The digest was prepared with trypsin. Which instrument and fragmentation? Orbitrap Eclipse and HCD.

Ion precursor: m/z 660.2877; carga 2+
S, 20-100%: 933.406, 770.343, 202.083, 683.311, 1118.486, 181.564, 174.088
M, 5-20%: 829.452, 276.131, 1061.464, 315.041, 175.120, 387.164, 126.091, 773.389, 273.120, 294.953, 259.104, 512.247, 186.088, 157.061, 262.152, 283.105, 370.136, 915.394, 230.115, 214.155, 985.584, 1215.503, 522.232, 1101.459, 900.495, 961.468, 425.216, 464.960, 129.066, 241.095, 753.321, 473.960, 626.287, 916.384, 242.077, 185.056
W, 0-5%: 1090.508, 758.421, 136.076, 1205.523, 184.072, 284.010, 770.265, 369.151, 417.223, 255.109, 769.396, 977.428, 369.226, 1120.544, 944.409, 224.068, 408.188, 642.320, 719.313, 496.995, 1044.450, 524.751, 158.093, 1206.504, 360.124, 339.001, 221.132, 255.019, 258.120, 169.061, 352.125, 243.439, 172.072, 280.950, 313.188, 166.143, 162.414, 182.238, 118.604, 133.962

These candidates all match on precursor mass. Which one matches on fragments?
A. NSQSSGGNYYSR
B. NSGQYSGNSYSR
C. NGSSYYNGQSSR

Answer B: NSGQYSGNSYSR.

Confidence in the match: 0.99
Fragment matches: 136.076 [Y immonium] | 158.093 [y1-NH3] | 172.072 [internal GN] | 174.088 [a2] | 175.120 [y1] | 184.072 [b2-H2O] | 185.056 [b2-NH3] | 186.088 [internal GQ] | 202.083 [b2] | 241.095 [b3-H2O] | 242.077 [b3-NH3] | 255.109 [internal SGQ-H2O] | 259.104 [b3] | 262.152 [y2] | 273.120 [internal SGQ] | 369.151 [b4-H2O] | 370.136 [b4-NH3] | 387.164 [b4] | 408.188 [y3-NH3] | 425.216 [y3] | 512.247 [y4] | 522.232 [y9-H2O^2] | 626.287 [y5] | 683.311 [y6] | 753.321 [y7-NH3] | 770.343 [y7] | 915.394 [y8-H2O] | 916.384 [y8-NH3] | 933.406 [y8] | 1044.450 [y9-NH3] | 1061.464 [y9] | 1101.459 [y10-NH3] | 1118.486 [y10] | 1205.523 [y11]